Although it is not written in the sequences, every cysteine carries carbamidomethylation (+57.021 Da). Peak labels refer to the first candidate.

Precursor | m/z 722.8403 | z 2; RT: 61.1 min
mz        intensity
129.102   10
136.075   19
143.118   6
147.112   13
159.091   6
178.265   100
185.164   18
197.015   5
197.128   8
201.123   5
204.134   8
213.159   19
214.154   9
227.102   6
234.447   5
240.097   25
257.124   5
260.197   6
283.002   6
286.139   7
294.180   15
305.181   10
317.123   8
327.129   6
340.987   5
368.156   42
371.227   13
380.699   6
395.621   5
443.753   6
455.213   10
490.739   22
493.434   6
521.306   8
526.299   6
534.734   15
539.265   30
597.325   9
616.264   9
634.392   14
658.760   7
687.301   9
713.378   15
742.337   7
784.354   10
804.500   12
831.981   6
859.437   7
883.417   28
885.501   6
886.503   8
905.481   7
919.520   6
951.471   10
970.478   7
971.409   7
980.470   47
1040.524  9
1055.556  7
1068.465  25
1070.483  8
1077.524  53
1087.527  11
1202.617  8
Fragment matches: y1-18 = 129.102 | y1 = 147.112 | b2 = 240.097 | y2 = 294.180 | b3 = 368.156 | y8^2 = 490.739 | y9^2 = 539.265 | int. PPETFD = 687.301 | y7 = 883.417 | y8 = 980.470 | y9 = 1077.524
Candidates, best first:
1. [Gln->pyro-Glu]-QQQPPPETFDFK (very strong, 99%)
Chemical formula: C67H93N15O21
Matched intensity: 34%
Source protein: Dynactin subunit 1 (DCTN1, A0A8I5NN68)
Residues: 700-711
Stretches of unproven order: Q1-Q2, P6-D10

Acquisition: Experimental condition: organism: Papio (baboon). Protease: trypsin. The mass spectrometer used was Orbitrap Fusion Lumos, with HCD as the fragmentation method.